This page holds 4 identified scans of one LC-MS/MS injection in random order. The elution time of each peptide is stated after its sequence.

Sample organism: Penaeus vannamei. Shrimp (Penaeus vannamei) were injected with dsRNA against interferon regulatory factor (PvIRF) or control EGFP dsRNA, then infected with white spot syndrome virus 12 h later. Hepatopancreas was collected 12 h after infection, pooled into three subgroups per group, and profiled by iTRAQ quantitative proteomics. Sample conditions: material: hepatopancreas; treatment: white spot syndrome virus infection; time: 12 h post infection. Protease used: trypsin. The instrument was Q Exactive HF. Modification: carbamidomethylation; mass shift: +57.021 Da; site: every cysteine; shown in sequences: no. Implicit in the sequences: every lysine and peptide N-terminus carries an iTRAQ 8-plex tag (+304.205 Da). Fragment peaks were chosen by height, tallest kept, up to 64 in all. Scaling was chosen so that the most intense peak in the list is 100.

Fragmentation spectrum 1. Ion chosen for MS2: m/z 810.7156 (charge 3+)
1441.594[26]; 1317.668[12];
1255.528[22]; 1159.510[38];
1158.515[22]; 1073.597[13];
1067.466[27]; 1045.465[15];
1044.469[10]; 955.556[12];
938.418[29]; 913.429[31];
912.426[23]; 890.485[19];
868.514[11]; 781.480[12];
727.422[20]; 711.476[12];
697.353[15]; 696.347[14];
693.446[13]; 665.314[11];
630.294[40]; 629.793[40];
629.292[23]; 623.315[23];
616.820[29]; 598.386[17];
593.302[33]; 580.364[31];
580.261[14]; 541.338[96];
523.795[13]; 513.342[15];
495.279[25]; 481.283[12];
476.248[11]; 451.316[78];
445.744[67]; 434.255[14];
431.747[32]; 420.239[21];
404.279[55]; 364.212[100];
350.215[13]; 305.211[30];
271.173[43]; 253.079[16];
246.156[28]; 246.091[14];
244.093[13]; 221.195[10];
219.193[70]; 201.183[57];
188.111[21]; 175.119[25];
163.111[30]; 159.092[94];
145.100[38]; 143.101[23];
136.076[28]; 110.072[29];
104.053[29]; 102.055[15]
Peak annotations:
mz,ion
102.055,imm. E
104.053,imm. M
110.072,imm. H
136.076,imm. Y
159.092,imm. W
175.119,y(1)
244.093,int. GEG
246.156,y(2)
271.173,b(2)^2+
305.211,whole tag
364.212,b(3)^2+
404.279,b(1)
445.744,b(4)^2+
476.248,y(4)
495.279,b(5)^2+
513.342,a(2)
523.795,b(6)^2+
541.338,b(2)
616.820,b(8)^2+
623.315,y(5)
727.422,b(3)
890.485,b(4)
938.418,y(8)
1067.466,y(9)
1255.528,y(11)
1441.594,y(13)
Suggested sequence: VHWYVGEGMEEGEFTEAR
Confidence in the match: 0.99
RT: 44.2 min

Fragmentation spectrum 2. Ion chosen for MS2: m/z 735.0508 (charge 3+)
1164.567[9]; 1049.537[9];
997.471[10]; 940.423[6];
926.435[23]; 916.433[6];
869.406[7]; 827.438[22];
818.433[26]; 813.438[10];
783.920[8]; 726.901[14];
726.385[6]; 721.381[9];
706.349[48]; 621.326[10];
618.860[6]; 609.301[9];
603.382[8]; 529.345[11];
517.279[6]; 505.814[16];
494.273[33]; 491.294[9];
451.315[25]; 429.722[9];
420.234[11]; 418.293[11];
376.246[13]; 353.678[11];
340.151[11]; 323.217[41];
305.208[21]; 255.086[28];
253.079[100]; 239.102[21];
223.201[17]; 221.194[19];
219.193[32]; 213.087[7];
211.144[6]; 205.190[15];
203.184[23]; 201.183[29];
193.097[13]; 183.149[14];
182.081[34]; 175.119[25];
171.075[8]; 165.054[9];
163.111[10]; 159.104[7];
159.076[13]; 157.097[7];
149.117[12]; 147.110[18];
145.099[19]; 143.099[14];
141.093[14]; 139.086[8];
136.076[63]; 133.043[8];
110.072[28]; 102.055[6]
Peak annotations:
mz,ion
102.055,imm. E
136.076,imm. Y
182.081,y(1)
239.102,y(2)
340.151,y(3)
491.294,b(1)
505.814,b(3)^2+
618.860,b(5)^2+
726.901,b(7)^2+
783.920,b(9)^2+
818.433,b(10)-18^2+
827.438,b(10)^2+
Suggested sequence: WSKPETDGGSPITGY
Confidence in the match: 0.99
RT: 38.8 min

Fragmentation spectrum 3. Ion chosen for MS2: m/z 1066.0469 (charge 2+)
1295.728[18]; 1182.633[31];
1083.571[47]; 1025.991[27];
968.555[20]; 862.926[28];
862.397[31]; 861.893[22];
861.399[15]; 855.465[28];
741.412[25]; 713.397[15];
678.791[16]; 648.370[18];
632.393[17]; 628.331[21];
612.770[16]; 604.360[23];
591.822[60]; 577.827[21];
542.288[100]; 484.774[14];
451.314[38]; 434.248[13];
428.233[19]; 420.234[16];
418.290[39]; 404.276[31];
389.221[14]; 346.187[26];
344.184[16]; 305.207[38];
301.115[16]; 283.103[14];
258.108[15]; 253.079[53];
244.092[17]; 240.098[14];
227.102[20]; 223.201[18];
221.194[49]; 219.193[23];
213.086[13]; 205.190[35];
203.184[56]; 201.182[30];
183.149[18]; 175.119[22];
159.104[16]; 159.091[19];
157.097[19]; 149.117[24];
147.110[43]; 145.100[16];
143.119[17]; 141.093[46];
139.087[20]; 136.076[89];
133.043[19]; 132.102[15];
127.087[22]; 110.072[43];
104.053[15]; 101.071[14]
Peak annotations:
mz,ion
101.071,imm. Q
110.072,imm. H
132.102,y(1)
283.103,int. EGN-18
301.115,int. EGN
418.290,b(1)
591.822,b(8)^2+
604.360,b(3)
648.370,b(9)^2+
741.412,b(4)
855.465,b(5)
862.926,b(13)^2+
968.555,b(6)
1083.571,b(7)
1182.633,b(8)
1295.728,b(9)
Suggested sequence: LGEHNIDVLEGNEQFI
Confidence in the match: 0.99
RT: 50.9 min

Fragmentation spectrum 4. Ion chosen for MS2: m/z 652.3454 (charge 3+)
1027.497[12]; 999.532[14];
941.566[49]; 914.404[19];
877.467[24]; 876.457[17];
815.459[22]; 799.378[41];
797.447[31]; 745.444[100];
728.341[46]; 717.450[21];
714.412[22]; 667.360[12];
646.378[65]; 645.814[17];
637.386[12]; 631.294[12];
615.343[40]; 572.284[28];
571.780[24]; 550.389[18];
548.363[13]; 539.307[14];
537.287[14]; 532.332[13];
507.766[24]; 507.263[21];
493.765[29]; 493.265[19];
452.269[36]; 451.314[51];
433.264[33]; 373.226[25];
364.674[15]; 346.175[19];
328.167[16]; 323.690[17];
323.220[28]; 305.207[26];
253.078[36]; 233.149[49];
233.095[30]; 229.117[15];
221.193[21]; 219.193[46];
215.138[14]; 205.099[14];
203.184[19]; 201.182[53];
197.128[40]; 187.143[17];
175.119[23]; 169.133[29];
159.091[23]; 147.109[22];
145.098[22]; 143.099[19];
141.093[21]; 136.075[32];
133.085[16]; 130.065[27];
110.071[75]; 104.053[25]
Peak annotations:
mz,ion
110.071,imm. H
136.075,imm. Y
364.674,y(6)^2+
615.343,b(2)
631.294,y(5)
714.412,b(3)
728.341,y(6)
797.447,b(4)-18
799.378,y(7)
815.459,b(4)
914.404,y(8)
1027.497,y(9)
Suggested sequence: FYVTIIDAPGHRDF
Confidence in the match: 0.99
RT: 50.6 min